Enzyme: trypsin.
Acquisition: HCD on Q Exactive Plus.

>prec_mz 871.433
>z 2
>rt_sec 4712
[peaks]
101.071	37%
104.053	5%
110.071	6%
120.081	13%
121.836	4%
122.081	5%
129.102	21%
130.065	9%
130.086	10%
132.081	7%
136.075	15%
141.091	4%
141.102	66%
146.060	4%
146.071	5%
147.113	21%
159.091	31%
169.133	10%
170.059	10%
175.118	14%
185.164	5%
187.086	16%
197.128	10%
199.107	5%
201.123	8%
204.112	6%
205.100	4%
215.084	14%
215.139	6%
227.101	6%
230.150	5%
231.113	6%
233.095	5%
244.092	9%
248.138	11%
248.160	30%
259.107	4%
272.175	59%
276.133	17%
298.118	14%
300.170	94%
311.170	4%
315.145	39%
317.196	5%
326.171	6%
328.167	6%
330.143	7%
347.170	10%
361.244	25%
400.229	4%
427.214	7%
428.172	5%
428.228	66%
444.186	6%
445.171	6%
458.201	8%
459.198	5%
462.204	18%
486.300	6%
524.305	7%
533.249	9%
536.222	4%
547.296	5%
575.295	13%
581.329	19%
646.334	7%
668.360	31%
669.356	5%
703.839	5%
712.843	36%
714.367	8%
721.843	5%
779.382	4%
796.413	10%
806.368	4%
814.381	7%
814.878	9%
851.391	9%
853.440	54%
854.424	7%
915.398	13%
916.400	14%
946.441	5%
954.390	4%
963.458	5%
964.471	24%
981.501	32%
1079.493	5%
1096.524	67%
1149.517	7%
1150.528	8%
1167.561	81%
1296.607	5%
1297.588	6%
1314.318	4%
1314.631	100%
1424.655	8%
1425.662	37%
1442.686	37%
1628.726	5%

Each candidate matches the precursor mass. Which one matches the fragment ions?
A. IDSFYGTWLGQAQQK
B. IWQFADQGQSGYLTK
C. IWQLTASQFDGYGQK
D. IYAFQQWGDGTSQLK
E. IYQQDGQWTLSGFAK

Answer: B (IWQFADQGQSGYLTK).

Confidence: 0.99
Fragment matches: imm. Q 101.071, imm. F 120.081, y_1-18 129.102, y_1-17 130.086, imm. Y 136.075, y_1 147.113, imm. W 159.091, int. LT-18 197.128, int. LT 215.139, y_2-18 230.150, int. DQ 244.092, int. QF-28 248.138, y_2 248.160, a_2 272.175, int. QF 276.133, b_2 300.170, int. WQ 315.145, int. QFA 347.170, y_3 361.244, a_3 400.229, b_3 428.228, y_4 524.305, int. WQFA 533.249, b_4 575.295, y_5 581.329, b_5 646.334, y_6 668.360, y_13-18^2+ 712.843, y_13^2+ 721.843, y_7 796.413, y_14-17^2+ 806.368, y_8 853.440, b_8 946.441, y_9-17 964.471, y_9 981.501, y_10-17 1079.493, y_10 1096.524, y_11-17 1150.528, y_11 1167.561, y_12-18 1296.607, y_12 1314.631, y_13-17 1425.662, y_13 1442.686